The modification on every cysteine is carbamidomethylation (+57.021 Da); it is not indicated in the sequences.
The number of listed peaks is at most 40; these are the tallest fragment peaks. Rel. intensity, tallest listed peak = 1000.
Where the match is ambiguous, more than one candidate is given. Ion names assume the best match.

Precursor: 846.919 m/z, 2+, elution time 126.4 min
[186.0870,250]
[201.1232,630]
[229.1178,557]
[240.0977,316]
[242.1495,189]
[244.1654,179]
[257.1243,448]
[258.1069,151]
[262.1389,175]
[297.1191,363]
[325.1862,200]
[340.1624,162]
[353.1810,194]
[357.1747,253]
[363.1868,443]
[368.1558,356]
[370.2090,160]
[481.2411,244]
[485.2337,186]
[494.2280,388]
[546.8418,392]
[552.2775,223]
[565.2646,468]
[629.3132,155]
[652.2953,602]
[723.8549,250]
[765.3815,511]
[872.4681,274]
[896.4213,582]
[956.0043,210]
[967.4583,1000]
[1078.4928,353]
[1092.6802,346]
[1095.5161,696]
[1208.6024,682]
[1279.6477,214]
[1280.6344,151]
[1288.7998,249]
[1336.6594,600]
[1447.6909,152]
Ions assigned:
* 262.1389 = y2 +DK
* 363.1868 = y3 +T
* 494.2280 = y4 +M
* 565.2646 = y5 +A
* 652.2953 = y6 +S
* 765.3815 = y7 +L
* 896.4213 = y8 +M
* 967.4583 = y9 +A
* 1095.5161 = y10 +Q
* 1208.6024 = y11 +L
* 1279.6477 = y12 +A
* 1336.6594 = y13 +G
* 229.1178 = b2 +VE
* 357.1747 = b3 +Q
* 485.2337 = b5 +GA
* 1078.4928 = y10-NH3
* 1447.6909 = y14-NH3
* 723.8549 = y14-H2O++
* 201.1232 = a2
* 186.0870 = int. QG
* 240.0977 = int. EQ-H2O
* 242.1495 = int. LQ
* 257.1243 = int. QGA
* 258.1069 = int. EQ
* 370.2090 = int. QGAL
ID: VEQGALQAMLSAMTDK
Probability correct: 99%
Modified residues: none; Formula: C70H121N19O25S2; Explained intensity: 74%; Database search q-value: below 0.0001; Protein match: Arginine biosynthesis bifunctional protein ArgJ (argJ, Q5LWL6); Neutral mass: 1691.823 Da; Stretches of unproven order: V1-E2, D15-K16

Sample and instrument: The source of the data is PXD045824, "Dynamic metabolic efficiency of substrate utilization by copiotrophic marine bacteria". Species listed for the study: Alteromonas macleodii and Ruegeria pomeroyi DSS-3. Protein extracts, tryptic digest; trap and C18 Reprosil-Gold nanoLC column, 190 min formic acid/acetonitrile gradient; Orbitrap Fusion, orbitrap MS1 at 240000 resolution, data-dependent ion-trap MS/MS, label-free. Proteolytic enzyme: trypsin. The instrument used was Orbitrap Fusion.